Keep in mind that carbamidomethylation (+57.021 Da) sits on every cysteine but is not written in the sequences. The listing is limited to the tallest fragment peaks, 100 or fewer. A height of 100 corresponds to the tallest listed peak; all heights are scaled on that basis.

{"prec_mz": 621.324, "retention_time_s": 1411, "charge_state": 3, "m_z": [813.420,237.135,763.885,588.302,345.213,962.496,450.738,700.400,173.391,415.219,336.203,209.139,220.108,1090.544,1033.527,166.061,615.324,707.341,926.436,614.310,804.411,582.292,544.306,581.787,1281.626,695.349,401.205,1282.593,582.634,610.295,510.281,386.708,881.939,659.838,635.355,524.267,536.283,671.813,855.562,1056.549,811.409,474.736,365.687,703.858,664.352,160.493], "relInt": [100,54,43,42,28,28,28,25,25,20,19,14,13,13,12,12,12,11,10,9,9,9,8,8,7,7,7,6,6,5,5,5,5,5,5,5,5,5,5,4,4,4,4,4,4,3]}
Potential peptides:
#1 VHVLADHGAFN[+0.9840]GVAQPTK 98%
Modifications: deamidation on N11
Elemental formula: C83H128N24O25
Theoretical neutral mass: 1860.9482 Da
Share of listed intensity explained: 80%
Bond coverage: 14 of 17
From protein: Carbon monoxide dehydrogenase large chain (cutL2, A0A0D8FV27)
Residues: 324-341
Annotated peaks: y16^2 813.42 | b2 237.14 | y15^2 763.89 | y17^3 588.30 | y3 345.21 | y9 962.50 | b9^2 450.74 | y7 700.40 | b8^2 415.22 | b3 336.20 | a2 209.14 | y11 1090.54 | y10 1033.53 | p-H2O^3 615.32 | y14^2 707.34 | y12^2 614.31 | y16-H2O^2 804.41 | b11^2 iso1 582.29 | y5 544.31 | b11^2 581.79 | b14^2 695.35 | b12^2 610.30 | b7^2 386.71 | y17^2 881.94 | b13^2 659.84 | b6 635.36 | b10^2 524.27

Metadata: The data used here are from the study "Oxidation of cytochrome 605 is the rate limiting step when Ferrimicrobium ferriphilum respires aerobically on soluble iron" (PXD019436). Species: Ferrimicrobium acidiphilum DSM 19497. Digested with trypsin. Acquired on Orbitrap Fusion with HCD.